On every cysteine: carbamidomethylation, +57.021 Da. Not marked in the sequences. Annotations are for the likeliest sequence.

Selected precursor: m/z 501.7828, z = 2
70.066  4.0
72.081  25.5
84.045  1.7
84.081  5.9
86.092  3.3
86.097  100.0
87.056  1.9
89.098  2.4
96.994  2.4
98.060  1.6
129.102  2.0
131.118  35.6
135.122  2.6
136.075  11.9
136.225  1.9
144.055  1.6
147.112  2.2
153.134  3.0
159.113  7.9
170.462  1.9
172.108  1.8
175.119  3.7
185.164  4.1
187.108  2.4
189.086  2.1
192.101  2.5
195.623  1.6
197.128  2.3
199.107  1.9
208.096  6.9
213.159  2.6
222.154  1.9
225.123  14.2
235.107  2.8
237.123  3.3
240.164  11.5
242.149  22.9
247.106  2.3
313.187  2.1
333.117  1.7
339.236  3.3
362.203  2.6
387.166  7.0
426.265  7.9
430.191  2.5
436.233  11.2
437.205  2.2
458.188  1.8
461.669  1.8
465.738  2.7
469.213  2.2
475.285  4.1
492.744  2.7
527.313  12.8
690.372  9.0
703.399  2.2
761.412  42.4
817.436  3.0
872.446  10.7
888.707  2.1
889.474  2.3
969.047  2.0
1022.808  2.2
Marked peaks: 153.134 = y(1), 240.164 = y(2), 339.236 = y(3), 426.265 = y(4), 527.313 = y(5), 690.372 = y(6), 761.412 = y(7), 889.474 = y(8), 242.149 = b(2), 313.187 = b(3), 135.122 = y(1)-H2O, 222.154 = y(2)-H2O, 872.446 = y(8)-NH3, 436.233 = y(8)-H2O++, 225.123 = b(2)-NH3, 159.113 = SV-CO internal, 187.108 = SV internal, 189.086 = TS internal, 235.107 = AY internal, 72.081 = Imm-V, 84.045 = Imm-Q-NH3, 86.097 = Imm-L/I, 136.075 = Imm-Y
Putative peptide: LQAYTSVSK[+6.0201], probability 99%
Theoretical neutral mass: 1001.5489 Da; Mass error: +2.1 ppm; Intensity explained: 69%; Cleavages seen: 8 of 8; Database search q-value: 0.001; Observed mass: 1001.551 Da

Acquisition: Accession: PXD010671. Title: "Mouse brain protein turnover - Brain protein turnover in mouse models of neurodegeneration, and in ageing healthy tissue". Material from Mus musculus was analysed. The study combines metabolic labelling of live mice with heavy lysine (K6) and proteomic profiling to measure protein turnover and abundance in brain and spinal cord. Mouse models of neurodegeneration (TgCRND8, App NL-F knockin, SOD1-G93A) at presymptomatic and symptomatic ages are compared with age-matched wild-type mice, and ageing wild-type mice are also compared. Experimental condition: medium: heavy lysine (13C6-lysine) diet. Digestion of the proteins employed trypsin. Fragmentation was carried out by HCD, with Q Exactive as the instrument.